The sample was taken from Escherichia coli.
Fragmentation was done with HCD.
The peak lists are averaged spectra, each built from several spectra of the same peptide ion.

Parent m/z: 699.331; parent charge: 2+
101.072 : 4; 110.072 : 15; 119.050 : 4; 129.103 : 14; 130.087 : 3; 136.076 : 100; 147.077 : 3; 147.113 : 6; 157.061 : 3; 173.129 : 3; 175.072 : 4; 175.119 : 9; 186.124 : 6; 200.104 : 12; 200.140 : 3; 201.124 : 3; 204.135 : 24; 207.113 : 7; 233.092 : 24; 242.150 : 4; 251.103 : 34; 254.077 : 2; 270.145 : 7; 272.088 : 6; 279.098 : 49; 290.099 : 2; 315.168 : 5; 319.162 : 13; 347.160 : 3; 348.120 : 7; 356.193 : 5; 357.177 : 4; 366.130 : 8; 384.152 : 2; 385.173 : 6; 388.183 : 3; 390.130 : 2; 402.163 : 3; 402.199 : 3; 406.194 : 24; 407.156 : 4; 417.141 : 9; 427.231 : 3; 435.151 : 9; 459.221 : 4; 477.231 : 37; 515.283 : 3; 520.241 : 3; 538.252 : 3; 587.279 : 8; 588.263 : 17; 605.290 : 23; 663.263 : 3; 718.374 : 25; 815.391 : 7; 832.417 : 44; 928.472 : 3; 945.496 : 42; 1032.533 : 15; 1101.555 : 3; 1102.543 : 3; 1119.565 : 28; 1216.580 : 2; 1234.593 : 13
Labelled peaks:
147.113: y1
204.135: y2
319.162: y3
406.194: y4
477.231: y5
605.290: y6
718.374: y7
832.417: y8
945.496: y9
1032.533: y10
1119.565: y11
1234.593: y12
279.098: b2
366.130: b3
129.103: y1-H2O
130.087: y1-NH3
186.124: y2-H2O
388.183: y4-H2O
459.221: y5-H2O
587.279: y6-H2O
588.263: y6-NH3
815.391: y8-NH3
928.472: y9-NH3
1101.555: y11-H2O
1102.543: y11-NH3
1216.580: y12-H2O
348.120: b3-H2O
435.151: b4-H2O
663.263: b6-NH3
251.103: a2
147.077: internal SS-CO
157.061: internal SS-H2O
173.129: internal SL-CO
175.072: internal SS
200.104: internal QA
201.124: internal SL
242.150: internal LQ
272.088: internal DSS-H2O
290.099: internal DSS
315.168: internal SLN
356.193: internal NLQ
402.163: internal QASD
402.199: internal SSLN
427.231: internal NLQA
101.072: imm. Q
136.076: imm. Y
Sequence: YDSSLNLQASDGK 99%
Modifications: none; Theoretical neutral mass: 1396.6470 Da; Order not fixed by the main ion series: none